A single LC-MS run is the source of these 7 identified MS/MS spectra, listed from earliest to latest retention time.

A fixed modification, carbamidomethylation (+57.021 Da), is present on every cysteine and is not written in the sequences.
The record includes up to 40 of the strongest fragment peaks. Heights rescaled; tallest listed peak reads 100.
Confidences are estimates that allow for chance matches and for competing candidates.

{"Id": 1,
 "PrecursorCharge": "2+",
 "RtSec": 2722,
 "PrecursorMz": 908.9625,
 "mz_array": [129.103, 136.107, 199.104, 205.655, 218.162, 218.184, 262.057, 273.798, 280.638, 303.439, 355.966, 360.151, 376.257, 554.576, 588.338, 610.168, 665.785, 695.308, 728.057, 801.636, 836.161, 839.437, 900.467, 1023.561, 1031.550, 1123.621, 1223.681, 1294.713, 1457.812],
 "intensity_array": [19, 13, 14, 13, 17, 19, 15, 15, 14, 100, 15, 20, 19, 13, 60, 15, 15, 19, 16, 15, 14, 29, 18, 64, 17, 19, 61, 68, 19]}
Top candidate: TSGNYATVIAHNPDTKK (99%)
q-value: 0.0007
Precursor neutral mass: 1815.910 Da
Annotated peaks:
129.103: y_1-H2O
360.151: b_4
376.257: y_3
588.338: y_5
695.308: b_7
839.437: y_7
900.467: parent-NH3^2
1023.561: y_9
1223.681: y_11
1294.713: y_12

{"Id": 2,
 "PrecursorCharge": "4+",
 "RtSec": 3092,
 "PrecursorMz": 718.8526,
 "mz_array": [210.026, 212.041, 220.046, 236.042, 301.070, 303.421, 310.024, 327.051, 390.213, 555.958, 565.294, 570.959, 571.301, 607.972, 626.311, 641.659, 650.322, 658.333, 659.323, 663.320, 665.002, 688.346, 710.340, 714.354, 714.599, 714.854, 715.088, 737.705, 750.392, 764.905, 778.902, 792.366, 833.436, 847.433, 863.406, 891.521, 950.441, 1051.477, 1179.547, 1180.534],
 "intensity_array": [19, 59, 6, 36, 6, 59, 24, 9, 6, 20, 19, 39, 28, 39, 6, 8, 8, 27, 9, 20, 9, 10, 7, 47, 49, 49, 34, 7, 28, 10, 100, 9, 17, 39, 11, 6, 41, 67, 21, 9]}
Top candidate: RNNRQPYAVSELAGHQTSAESWGTGR (90%)
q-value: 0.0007
Precursor neutral mass: 2871.381 Da
Annotated peaks:
390.213: y_4
565.294: b_15^3
607.972: b_16^3
641.659: b_17^3
658.333: b_11^2
663.320: y_6
714.354: parent-H2O^4
714.599: parent-NH3^4
714.854: parent-NH3^4 iso1
750.392: b_13^2
778.902: b_14^2
792.366: y_7
847.433: b_15^2
863.406: y_8
950.441: y_9
1051.477: y_10
1179.547: y_11

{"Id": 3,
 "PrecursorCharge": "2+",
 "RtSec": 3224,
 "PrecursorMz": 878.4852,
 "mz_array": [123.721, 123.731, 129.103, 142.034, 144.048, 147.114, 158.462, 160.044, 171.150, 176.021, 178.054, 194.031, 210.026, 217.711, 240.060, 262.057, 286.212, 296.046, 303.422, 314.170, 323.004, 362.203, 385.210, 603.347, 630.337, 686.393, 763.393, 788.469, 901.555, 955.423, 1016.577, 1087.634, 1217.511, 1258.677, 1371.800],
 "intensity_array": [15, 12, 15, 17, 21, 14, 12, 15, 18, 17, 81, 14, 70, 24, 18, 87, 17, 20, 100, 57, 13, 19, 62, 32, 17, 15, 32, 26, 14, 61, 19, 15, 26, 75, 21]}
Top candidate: VVDALGNAIDGKGAINTK (90%)
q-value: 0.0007
Precursor neutral mass: 1754.956 Da
Annotated peaks:
129.103: y_1-H2O
147.114: y_1
171.150: a_2
314.170: b_3
362.203: y_3
385.210: b_4
603.347: y_6
686.393: y_14^2
788.469: y_8
1016.577: y_10
1258.677: y_13

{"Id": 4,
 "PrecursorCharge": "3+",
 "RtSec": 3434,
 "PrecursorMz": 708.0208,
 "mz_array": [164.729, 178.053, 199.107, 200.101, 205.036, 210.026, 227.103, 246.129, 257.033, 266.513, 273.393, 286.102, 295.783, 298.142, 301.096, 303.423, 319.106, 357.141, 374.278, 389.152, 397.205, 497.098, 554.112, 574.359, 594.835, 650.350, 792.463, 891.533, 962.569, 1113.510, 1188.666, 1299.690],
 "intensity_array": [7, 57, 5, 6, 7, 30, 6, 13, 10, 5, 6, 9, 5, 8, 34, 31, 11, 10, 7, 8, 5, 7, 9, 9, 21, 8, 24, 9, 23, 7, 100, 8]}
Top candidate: ASCIDSTAQPEAVFAAEVKK (90%)
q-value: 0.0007
Precursor neutral mass: 2121.041 Da
Annotated peaks:
199.107: int PE-CO
200.101: int AQ
227.103: int PE
298.142: int PEA
301.096: b_3-H2O
319.106: b_3
374.278: y_3
389.152: int CID
574.359: y_5
594.835: y_11^2
650.350: y_12-NH3^2
792.463: y_7
891.533: y_8
962.569: y_9
1188.666: y_11
1299.690: y_12-NH3

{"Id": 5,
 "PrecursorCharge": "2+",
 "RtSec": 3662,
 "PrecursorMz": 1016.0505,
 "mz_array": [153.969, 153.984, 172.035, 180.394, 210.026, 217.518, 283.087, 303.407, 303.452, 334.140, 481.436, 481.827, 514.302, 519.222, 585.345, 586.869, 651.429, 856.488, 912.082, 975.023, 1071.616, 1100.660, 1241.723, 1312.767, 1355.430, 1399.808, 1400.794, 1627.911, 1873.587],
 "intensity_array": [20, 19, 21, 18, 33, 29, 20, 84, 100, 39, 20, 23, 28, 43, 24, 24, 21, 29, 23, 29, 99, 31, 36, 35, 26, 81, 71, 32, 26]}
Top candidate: DFAAGGISAAVSKTAVAPIER (90%)
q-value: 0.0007
Precursor neutral mass: 2030.086 Da
Annotated peaks:
334.140: b_3
514.302: y_4
519.222: b_6
585.345: y_5
856.488: y_8
1071.616: y_10
1241.723: y_12
1312.767: y_13
1399.808: y_14

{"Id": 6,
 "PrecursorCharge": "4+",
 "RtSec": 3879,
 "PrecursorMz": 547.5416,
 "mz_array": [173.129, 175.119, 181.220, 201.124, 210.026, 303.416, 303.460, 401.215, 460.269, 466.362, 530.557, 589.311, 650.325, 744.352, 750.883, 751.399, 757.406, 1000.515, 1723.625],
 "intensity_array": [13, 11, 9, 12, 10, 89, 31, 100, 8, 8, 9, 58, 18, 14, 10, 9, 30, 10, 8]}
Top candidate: GRVFEVSLADLQKDIDPER (90%)
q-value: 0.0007
Precursor neutral mass: 2186.137 Da
Annotated peaks:
173.129: int SL-CO
175.119: y_1
201.124: int SL
401.215: y_3
460.269: b_4
589.311: b_5
650.325: y_11^2
744.352: y_6
757.406: b_7-H2O
1000.515: y_8

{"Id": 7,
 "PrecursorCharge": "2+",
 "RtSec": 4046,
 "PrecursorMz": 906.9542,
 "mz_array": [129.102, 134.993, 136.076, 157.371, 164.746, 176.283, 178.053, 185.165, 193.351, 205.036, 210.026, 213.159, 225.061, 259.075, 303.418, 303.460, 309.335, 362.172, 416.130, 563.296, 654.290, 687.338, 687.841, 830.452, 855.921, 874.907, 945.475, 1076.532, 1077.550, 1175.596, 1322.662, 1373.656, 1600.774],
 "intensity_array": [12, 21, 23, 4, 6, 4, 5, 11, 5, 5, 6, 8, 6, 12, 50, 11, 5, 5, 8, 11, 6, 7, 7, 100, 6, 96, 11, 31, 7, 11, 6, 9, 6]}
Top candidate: VLYDFVMDPAVGPYAR (90%)
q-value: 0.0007
Precursor neutral mass: 1811.894 Da
Annotated peaks:
136.076: Imm-Y
185.165: a_2
213.159: b_2
362.172: int DFV
563.296: y_5
830.452: y_8
945.475: y_9
1076.532: y_10
1175.596: y_11
1322.662: y_12
1600.774: y_14

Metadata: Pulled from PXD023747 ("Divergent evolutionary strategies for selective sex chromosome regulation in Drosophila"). Species of origin: Drosophila virilis. Conditions of this sample: treatment: FLAG pull-down of MSL2vir-FLAG; extract: anti-FLAG affinity purification, on-bead tryptic digest. Proteins were proteolysed with trypsin. Instrument: Q Exactive HF, HCD.